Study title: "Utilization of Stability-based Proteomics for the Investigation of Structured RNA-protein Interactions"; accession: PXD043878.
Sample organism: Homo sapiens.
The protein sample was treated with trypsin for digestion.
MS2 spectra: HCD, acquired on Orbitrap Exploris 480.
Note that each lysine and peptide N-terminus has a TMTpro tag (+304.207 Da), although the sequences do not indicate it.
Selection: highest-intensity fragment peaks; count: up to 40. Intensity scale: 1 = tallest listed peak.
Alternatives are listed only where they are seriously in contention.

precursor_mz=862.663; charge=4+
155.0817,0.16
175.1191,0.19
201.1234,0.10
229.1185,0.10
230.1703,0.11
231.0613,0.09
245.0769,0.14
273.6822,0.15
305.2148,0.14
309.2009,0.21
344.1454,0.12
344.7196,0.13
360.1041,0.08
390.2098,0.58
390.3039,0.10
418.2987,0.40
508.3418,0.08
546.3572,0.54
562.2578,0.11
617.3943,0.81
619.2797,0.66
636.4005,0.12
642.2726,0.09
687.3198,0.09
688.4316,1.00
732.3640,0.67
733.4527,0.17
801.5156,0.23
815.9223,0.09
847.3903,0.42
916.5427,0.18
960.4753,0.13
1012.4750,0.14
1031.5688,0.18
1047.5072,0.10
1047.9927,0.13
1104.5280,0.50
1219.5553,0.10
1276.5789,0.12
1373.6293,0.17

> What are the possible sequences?
LQAALDDEEAGGRPAM[+15.9949]EPGN[+0.9840]GSLDLGGDSAGR (confidence 98%)

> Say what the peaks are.
155.0817 -> int(PG) | 175.1191 -> y1+ | 201.1234 -> int(SL) | 229.1185 -> int(LD) | 231.0613 -> int(DD) | 245.0769 -> int(DE) | 305.2148 -> cleaved tag | 344.1454 -> int(LDD) | 360.1041 -> int(DDE) | 390.2098 -> y4+ | 390.3039 -> a1+ | 418.2987 -> b1+ | 546.3572 -> b2+ | 562.2578 -> y6+ | 617.3943 -> b3+ | 619.2797 -> y7+ | 687.3198 -> y15++ | 688.4316 -> b4+ | 732.3640 -> y8+ | 801.5156 -> b5+ | 815.9223 -> b13++ | 847.3903 -> y9+ | 916.5427 -> b6+ | 960.4753 -> y10+ | 1031.5688 -> b7+ | 1047.5072 -> y11+ | 1104.5280 -> y12+ | 1219.5553 -> y13+ | 1276.5789 -> y14+ | 1373.6293 -> y15+

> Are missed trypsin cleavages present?
No missed sites.

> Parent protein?
Heterogeneous nuclear ribonucleoprotein U (HNRNPU, Q00839), residues 38 to 69.

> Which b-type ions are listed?
b1, b2, b3, b4, b5, b6, b7 and b13.

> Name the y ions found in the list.
y1, y4, y6, y7, y8, y9, y10, y11, y12, y13, y14 and y15.